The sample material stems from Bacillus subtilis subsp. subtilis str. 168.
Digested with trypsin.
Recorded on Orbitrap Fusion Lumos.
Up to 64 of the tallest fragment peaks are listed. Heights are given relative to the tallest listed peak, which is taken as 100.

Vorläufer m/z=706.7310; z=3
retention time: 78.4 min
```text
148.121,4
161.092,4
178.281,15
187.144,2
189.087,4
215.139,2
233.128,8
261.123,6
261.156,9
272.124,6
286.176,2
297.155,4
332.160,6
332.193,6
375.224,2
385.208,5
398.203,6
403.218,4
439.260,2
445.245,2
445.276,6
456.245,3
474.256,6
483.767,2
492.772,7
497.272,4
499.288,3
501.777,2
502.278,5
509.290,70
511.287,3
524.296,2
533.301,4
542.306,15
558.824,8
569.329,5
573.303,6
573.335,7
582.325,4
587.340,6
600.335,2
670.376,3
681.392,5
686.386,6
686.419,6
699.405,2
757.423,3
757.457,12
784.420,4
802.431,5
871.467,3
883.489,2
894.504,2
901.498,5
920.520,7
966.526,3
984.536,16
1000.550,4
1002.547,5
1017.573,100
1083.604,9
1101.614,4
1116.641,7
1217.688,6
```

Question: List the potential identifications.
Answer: TSTIALTNVTVPYALQIANK
Estimated probability: 99%
Lower-ranked matches: none close

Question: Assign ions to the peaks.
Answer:
261.156 → y(2)
332.193 → y(3)
445.276 → y(4)
573.335 → y(5)
686.419 → y(6)
757.457 → y(7)
920.520 → y(8)
1017.573 → y(9)
509.290 → y(9)²⁺
1116.641 → y(10)
558.824 → y(10)²⁺
1217.688 → y(11)
189.087 → b(2)
403.218 → b(4)
474.256 → b(5)
587.340 → b(6)
802.431 → b(8)
901.498 → b(9)
1002.547 → b(10)
1101.614 → b(11)
1000.550 → y(9)-NH3
757.423 → y(14)-H2O²⁺
272.124 → b(3)-H2O
385.208 → b(4)-H2O
456.245 → b(5)-H2O
569.329 → b(6)-H2O
670.376 → b(7)-H2O
784.420 → b(8)-H2O
883.489 → b(9)-H2O
984.536 → b(10)-H2O
1083.604 → b(11)-H2O
161.092 → a(2)
375.224 → a(4)
187.144 → internal TI-CO
215.139 → internal TI
233.128 → internal PY-CO
261.123 → internal PY
286.176 → internal TIA
332.160 → internal PYA
445.245 → internal PYAL
573.303 → internal PYALQ
686.386 → internal PYALQI

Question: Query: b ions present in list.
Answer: b2, b4, b5, b6, b8, b9, b10 and b11.

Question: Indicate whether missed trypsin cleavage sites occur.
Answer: Zero.

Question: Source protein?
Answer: Alanine dehydrogenase (ald, Q08352), residues 307 to 326.